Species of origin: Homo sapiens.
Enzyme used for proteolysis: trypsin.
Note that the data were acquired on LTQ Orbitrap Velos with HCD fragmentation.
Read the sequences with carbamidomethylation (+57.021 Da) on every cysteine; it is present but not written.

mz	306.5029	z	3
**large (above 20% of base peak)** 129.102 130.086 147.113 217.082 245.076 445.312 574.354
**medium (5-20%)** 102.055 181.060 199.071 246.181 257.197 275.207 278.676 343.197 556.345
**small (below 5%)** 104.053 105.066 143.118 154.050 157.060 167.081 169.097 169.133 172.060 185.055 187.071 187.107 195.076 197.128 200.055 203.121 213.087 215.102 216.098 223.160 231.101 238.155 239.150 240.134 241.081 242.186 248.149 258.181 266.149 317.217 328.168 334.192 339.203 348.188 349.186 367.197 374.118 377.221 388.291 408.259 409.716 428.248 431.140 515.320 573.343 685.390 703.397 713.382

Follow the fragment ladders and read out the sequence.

The precursor appears at m/z 306.5029 with charge 3+; its neutral mass is 916.487 Da.

The y ions, taken from the C-terminus, build up from water plus a proton (19.018):
y1 147.113: +128.095 = K
y2 275.207: +128.094 = K
y3 388.291: +113.084 = L/I
y4 445.312: +57.021 = G
y5 574.354: +129.042 = E
y6 703.397: +129.043 = E
Mass difference, last y ion to MH+: 214.10 = possibly D + V (order not shown)

Result: (214.10 Da)EEGLKK, incomplete where a mass is shown. L stands for leucine or isoleucine, which have the same mass.

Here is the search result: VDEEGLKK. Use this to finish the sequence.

- VD: calculated 214.095, observed 214.10
The whole peptide comes to 916.487 Da, against 916.487 measured.

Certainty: 0.99
Ion assignments: immonium E (102.055), y1-H2O (129.102), y1-NH3 (130.086), y1 (147.113), a2 (187.107), b2 (215.102), y4^2 (223.160), y2-H2O (257.197), y2-NH3 (258.181), y2 (275.207), y5-H2O^2 (278.676), y6-H2O^2 (343.197), internal-DEE (374.118), y3 (388.291), y7^2 (409.716), internal-EGLK (428.248), internal-DEEG (431.140), y4 (445.312), y5-H2O (556.345), y5 (574.354), y6-H2O (685.390), y6 (703.397)